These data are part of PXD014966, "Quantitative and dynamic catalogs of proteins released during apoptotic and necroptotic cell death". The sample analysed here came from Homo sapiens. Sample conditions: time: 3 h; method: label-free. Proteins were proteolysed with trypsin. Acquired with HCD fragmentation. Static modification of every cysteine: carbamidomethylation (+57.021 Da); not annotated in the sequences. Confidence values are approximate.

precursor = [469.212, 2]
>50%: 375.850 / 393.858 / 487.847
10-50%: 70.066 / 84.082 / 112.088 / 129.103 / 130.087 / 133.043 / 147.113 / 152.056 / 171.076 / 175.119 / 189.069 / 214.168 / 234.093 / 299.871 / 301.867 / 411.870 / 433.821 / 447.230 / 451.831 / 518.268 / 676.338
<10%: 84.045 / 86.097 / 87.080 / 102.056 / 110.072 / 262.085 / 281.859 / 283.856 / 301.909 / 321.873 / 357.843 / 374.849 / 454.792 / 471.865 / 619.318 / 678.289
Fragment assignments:
imm(R-NH3)	112.088
a1	133.043
y1	175.119
a2	234.093
b2	262.085
y4	447.230
y5	518.268
y6	619.318
y7	676.338
Call: CTGTAANSR, almost certain
PTMs: only the fixed ones | Formula: C34H60N14O15S | Monoisotopic mass: 936.4083 Da | Intensity explained: 18% | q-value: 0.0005 | Source protein: Protein kinase C delta type (PRKCD, Q05655) | Taxon: Homo sapiens | Observed mass: 936.409 Da | Order taken from the database: C1-T2, A6-S8